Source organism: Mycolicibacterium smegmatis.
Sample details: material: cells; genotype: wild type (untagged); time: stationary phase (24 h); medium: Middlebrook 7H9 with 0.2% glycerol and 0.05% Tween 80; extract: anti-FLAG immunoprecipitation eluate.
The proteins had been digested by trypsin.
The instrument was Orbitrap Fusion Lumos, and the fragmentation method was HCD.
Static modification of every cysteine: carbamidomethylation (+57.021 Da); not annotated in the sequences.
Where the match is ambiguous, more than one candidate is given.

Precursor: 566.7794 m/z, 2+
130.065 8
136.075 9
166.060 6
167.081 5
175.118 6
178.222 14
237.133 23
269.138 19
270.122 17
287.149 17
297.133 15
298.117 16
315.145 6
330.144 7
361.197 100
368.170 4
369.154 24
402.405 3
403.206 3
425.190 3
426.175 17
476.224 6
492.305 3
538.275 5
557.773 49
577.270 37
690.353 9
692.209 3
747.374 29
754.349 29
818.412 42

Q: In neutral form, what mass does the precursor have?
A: The calculation (m/z − 1.00728) × 2 returns 1131.544 Da.

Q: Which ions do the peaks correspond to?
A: 175.118 [y1+] | 287.149 [a2+] | 297.133 [b2-H2O+] | 298.117 [b2-NH3+] | 315.145 [b2+] | 361.197 [y2+] | 368.170 [b3-H2O+] | 369.154 [b3-NH3+] | 425.190 [b4-H2O+] | 426.175 [b4-NH3+] | 476.224 [y3+] | 538.275 [b5-H2O+] | 557.773 [p-H2O++] | 577.270 [y4+] | 690.353 [y5+] | 747.374 [y6+] | 754.349 [b7-H2O+] | 818.412 [y7+]

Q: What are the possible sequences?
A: QWAGITDWR
How sure: very high, 99%
Runners-up: none

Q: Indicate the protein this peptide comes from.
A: Cholesterol oxidase (MSMEG_1604, A0QSU5), residues 105 to 113.

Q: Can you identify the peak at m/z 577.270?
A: The peak at m/z 577.270 is the ion y4+, which here means the last 4 residues (TDWR), charge 1+.

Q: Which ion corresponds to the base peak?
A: The signal at m/z 361.197 corresponds to y2+, namely the last 2 residues (WR), charge 1+.

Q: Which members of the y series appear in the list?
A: y1, y2, y3, y4, y5, y6 and y7.